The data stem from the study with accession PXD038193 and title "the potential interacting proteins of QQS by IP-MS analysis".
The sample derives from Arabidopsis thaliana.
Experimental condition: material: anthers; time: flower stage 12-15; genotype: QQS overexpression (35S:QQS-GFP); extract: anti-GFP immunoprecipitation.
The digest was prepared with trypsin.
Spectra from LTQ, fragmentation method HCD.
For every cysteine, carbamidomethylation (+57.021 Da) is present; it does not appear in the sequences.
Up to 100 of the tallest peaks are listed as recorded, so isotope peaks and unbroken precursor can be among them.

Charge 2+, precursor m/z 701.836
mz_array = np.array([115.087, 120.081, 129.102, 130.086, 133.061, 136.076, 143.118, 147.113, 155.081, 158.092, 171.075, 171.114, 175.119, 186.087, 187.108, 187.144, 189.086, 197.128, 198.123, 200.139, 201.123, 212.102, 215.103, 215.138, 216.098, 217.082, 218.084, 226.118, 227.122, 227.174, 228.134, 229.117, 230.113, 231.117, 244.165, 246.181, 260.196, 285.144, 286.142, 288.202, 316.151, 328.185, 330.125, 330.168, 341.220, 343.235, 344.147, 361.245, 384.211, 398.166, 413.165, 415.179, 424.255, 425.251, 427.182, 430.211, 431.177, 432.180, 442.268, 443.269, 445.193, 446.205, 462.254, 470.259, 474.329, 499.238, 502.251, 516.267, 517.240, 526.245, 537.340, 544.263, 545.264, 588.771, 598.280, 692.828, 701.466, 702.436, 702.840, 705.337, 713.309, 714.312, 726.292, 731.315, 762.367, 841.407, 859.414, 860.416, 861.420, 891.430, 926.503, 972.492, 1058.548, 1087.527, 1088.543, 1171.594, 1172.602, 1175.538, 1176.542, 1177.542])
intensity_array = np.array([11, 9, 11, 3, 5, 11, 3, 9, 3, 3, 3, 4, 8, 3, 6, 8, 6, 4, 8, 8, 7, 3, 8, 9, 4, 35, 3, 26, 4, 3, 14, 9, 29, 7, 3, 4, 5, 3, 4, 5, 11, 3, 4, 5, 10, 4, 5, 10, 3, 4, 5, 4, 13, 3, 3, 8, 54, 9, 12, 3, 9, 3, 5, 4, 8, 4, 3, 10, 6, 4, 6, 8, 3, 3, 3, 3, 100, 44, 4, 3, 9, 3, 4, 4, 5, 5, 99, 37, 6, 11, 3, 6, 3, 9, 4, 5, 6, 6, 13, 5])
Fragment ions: 147.113 [y1 +K] | 462.254 [y4 +SLD] | 705.337 [y7 +GGE] | 762.367 [y8 +G] | 859.414 [y9 +P] | 430.211 [y9^2+] | 972.492 [y10 +I] | 1087.527 [y11 +D] | 217.082 [b2 +TD] | 316.151 [b3 +V] | 431.177 [b4 +D] | 544.263 [b5 +I] | 129.102 [y1-H2O] | 130.086 [y1-NH3] | 841.407 [y9-H2O] | 413.165 [b4-H2O] | 526.245 [b5-H2O] | 189.086 [a2] | 516.267 [a5] | 692.828 [parent-H2O^2+] | 212.102 [internal PGG] | 328.185 [internal VDI] | 330.168 [internal ESL] | 398.166 [internal PGGGE] | 445.193 [internal ESLD] | 218.084 [b2 13C] | 432.180 [b4 13C] | 545.264 [b5 13C] | 860.416 [y9 13C] | 861.420 [y9 13C2]
Proposed sequence: TDVDIPGGGESLDK
Assignment confidence: confident
Modified residues: none | Explained intensity: 40% | Bond coverage: 8 of 13 | Protein match: Phosphoglycerate mutase-like protein 4 (At3g50520, Q9SCS3) | Observed mass: 1401.657 Da | Residues the ladder does not order: T1-D2, G8-E10, S11-D13